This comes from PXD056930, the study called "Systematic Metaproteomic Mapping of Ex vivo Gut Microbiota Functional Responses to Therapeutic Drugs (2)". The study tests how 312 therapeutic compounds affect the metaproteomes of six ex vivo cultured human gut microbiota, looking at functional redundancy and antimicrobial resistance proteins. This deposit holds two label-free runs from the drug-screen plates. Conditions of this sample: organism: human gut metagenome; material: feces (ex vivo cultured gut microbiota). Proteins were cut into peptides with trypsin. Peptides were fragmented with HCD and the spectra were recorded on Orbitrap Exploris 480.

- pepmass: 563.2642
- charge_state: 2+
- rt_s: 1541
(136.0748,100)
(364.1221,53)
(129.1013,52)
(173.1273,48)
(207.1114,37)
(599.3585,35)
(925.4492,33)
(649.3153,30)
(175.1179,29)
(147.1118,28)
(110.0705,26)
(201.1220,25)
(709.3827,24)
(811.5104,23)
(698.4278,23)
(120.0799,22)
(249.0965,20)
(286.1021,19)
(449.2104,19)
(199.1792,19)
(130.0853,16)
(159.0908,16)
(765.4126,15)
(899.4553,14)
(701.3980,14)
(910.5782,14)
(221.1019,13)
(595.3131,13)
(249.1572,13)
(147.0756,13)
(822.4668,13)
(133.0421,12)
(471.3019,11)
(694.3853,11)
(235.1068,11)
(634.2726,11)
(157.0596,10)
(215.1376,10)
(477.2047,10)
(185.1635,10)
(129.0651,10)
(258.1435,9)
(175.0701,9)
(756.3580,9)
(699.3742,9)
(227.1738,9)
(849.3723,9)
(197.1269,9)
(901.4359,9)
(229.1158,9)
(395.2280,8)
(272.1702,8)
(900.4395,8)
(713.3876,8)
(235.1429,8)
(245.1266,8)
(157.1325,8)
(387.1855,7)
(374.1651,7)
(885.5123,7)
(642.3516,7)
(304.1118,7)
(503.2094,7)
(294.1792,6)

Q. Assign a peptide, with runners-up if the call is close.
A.
1) (pyro)-QHDIPFEEK (confidence 0.99)

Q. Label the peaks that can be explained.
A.
147.1118,y1
649.3153,y5
249.0965,b2
364.1221,b3
477.2047,b4
129.1013,y1-H2O
130.0853,y1-NH3
258.1435,y2-H2O
387.1855,y3-H2O
221.1019,a2
449.2104,a4
503.2094,int(PFEE)
110.0705,Imm-H
120.0799,Imm-F
Apparently also in the isolation window: SSEISVQTFK, charge 2, m/z 563.29; its peaks: b2 175.0701, y2 294.1792, b3 304.1118, y3 395.2280, y6 709.3827, y7 822.4668